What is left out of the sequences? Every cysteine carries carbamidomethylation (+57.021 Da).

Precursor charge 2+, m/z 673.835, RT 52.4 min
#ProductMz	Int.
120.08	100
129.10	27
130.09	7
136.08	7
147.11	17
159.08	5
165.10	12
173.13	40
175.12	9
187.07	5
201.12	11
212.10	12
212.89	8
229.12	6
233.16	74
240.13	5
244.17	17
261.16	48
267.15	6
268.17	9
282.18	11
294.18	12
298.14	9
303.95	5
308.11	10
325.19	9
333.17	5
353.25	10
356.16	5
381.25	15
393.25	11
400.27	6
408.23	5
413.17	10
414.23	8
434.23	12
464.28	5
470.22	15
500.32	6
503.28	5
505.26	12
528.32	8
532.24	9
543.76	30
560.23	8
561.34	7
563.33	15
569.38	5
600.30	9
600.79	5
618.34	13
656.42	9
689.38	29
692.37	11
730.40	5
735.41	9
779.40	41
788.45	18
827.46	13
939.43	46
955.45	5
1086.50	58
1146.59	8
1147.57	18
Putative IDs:
* FLFCSEYRPK: confident, 99%
Elemental formula: C63H91N15O16S | Theoretical neutral mass: 1345.6489 Da | Observed mass: 1345.655 Da | Stretches of unproven order: none
Assignments: 120.08 imm(F) | 129.10 y1-H2O | 130.09 y1-NH3 | 136.08 imm(Y) | 147.11 y1 | 233.16 a2 | 244.17 y2 | 261.16 b2 | 308.11 internal-FC | 400.27 y3 | 408.23 b3 | 470.22 y7^2 | 543.76 y8^2 | 563.33 y4 | 600.30 y9^2 | 692.37 y5 | 779.40 y6 | 939.43 y7 | 1086.50 y8

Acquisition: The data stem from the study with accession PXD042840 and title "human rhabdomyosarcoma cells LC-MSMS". The sample material stems from Homo sapiens. The sample: run type: blank. The protein sample was treated with trypsin for digestion. Note that the data were acquired on Q Exactive HF with HCD fragmentation.